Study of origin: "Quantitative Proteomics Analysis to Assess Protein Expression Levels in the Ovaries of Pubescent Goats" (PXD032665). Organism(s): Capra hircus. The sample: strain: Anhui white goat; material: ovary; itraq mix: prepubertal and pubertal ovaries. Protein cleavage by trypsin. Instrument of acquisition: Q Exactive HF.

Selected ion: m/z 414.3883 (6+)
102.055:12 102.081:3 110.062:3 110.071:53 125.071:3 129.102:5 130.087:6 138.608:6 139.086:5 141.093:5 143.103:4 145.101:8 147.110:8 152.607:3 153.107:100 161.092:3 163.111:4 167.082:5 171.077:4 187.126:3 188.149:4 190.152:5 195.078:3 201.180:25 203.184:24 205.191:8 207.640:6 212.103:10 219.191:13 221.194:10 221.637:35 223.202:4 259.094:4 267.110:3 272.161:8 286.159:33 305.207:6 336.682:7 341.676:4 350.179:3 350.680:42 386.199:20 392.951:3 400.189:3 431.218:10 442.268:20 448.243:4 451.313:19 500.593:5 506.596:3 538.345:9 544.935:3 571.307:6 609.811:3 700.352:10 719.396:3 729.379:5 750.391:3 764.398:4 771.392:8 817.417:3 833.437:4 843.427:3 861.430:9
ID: [iTRAQ8plex]-HEEAPGHRPTTNPNTSK[iTRAQ8plex], confident
Backbone bonds with an ion: 8 of 16
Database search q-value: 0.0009
Protein match: Cysteine and glycine-rich protein 1 (CSRP1, A0A8C2R4C2)
Neutral mass: 2480.286 Da
Order taken from the database: P5-R8, P9-T11, N12-T15
Peak annotations:
102.055 12 immonium E
102.081 3 none
110.062 3 none
110.071 53 immonium H
125.071 3 none
129.102 5 none
130.087 6 none
138.608 6 none
139.086 5 none
141.093 5 none
143.103 4 none
145.101 8 none
147.110 8 none
152.607 3 none
153.107 100 none
161.092 3 none
163.111 4 none
167.082 5 none
171.077 4 none
187.126 3 none
188.149 4 none
190.152 5 none
195.078 3 none
201.180 25 none
203.184 24 none
205.191 8 none
207.640 6 none
212.103 10 internal-NP
219.191 13 none
221.194 10 none
221.637 35 b_1++
223.202 4 none
259.094 4 none
267.110 3 none
272.161 8 none
286.159 33 b_2++
305.207 6 none
336.682 7 none
341.676 4 b_3-H2O++
350.179 3 none
350.680 42 b_3++
386.199 20 b_4++
392.951 3 none
400.189 3 none
431.218 10 none
442.268 20 b_1
448.243 4 none
451.313 19 y_1
500.593 5 none
506.596 3 b_11+++
538.345 9 y_2
544.935 3 none
571.307 6 b_2
609.811 3 b_8++
700.352 10 b_3
719.396 3 none
729.379 5 none
750.391 3 none
764.398 4 none
771.392 8 b_4
817.417 3 none
833.437 4 none
843.427 3 none
861.430 9 none